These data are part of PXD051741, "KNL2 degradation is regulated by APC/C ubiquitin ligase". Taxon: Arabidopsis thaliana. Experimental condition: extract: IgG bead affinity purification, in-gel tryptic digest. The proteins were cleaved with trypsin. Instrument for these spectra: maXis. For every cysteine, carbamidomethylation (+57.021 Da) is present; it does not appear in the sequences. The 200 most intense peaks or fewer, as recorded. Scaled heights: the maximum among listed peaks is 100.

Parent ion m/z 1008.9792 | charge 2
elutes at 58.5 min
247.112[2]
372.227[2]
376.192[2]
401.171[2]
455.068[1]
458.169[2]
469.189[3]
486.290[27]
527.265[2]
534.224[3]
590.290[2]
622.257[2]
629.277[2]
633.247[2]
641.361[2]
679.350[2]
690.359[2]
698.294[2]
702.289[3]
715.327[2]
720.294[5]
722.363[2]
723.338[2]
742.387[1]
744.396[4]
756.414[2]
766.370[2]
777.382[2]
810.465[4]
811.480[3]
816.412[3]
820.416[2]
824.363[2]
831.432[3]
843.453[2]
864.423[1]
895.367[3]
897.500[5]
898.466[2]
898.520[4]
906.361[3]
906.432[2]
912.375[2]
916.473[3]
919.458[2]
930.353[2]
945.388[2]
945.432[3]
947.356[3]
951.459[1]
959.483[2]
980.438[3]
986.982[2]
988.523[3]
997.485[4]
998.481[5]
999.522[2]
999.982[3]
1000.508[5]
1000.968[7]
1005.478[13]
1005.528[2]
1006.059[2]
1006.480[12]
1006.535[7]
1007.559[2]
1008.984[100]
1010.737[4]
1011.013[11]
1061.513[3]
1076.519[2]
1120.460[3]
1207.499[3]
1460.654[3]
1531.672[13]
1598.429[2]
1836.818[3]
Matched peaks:
y4	486.290
y7 +PNI	810.465
y8 +S	897.500
y13²⁺	742.387
b5	534.224
b6 +W	720.294
b8 +GE	906.361
b10 +DV	1120.460
b11 +S	1207.499
b14 +PNI	1531.672
y15-H2O²⁺	864.423
b6-H2O	702.289
prec-H2O²⁺	999.982
prec²⁺	1008.984
Peptide: SPSFDWGEDVSPNIPLEK (90%)
Modified residues: none
Formula: C91H133N21O31
Mass error: -1.9 ppm
Cleavages seen: 6 of 17
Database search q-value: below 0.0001
Precursor neutral mass: 2015.944 Da
Order taken from the database: S1-D5, G7-E8, D9-V10, P12-I14, P15-K18